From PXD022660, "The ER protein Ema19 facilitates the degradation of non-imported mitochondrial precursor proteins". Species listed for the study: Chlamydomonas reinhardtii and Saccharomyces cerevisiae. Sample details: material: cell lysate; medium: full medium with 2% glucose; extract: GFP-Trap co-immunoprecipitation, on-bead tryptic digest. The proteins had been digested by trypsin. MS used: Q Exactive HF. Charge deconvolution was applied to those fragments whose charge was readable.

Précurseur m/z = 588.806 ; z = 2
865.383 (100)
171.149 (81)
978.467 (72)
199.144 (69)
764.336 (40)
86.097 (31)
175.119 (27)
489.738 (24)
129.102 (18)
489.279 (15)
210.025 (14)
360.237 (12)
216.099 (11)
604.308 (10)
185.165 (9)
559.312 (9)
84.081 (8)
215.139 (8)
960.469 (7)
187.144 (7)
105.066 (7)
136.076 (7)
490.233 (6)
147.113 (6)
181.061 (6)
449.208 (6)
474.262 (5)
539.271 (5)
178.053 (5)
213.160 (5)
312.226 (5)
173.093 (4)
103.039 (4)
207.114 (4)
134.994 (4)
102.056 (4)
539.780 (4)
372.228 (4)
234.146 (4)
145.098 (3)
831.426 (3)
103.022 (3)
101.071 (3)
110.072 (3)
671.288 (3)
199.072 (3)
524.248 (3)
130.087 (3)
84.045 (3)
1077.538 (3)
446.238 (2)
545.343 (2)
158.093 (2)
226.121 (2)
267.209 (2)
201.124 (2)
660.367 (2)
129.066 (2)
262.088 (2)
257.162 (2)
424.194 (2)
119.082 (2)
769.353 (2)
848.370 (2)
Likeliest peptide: VVITC(cam)DEGKR
Assignment confidence: confident, 99%
Other contenders: n/a
Modifications: carbamidomethylation on C5
Protein match: Acetyl-coenzyme A synthetase 2 (ACS2, P52910)
Measured neutral mass: 1175.597 Da
Residues the ladder does not order: G8-K9
Assigned peaks:
865.383 (100) y7
171.149 (81) a2
978.467 (72) y8
199.144 (69) b2
764.336 (40) y6
86.097 (31) immonium L/I
175.119 (27) y1
489.738 (24) y8²⁺
129.102 (18) ?
489.279 (15) y4
210.025 (14) ?
360.237 (12) y3
216.099 (11) ?
604.308 (10) y5
185.165 (9) int. VI-CO
559.312 (9) ?
84.081 (8) immonium K-NH3
215.139 (8) int. IT
960.469 (7) ?
187.144 (7) int. IT-CO
105.066 (7) ?
136.076 (7) ?
490.233 (6) ?
147.113 (6) ?
181.061 (6) ?
449.208 (6) ?
474.262 (5) ?
539.271 (5) y9²⁺
178.053 (5) ?
213.160 (5) int. VI
312.226 (5) b3
173.093 (4) ?
103.039 (4) ?
207.114 (4) ?
134.994 (4) ?
102.056 (4) immonium E
539.780 (4) ?
372.228 (4) ?
234.146 (4) ?
145.098 (3) ?
831.426 (3) ?
103.022 (3) ?
101.071 (3) ?
110.072 (3) ?
671.288 (3) ?
199.072 (3) ?
524.248 (3) ?
130.087 (3) ?
84.045 (3) immonium E-H2O
1077.538 (3) y9
446.238 (2) ?
545.343 (2) ?
158.093 (2) y1-NH3
226.121 (2) ?
267.209 (2) ?
201.124 (2) ?
660.367 (2) ?
129.066 (2) ?
262.088 (2) int. TC(cam)
257.162 (2) ?
424.194 (2) y7-H2O²⁺
119.082 (2) ?
769.353 (2) ?
848.370 (2) ?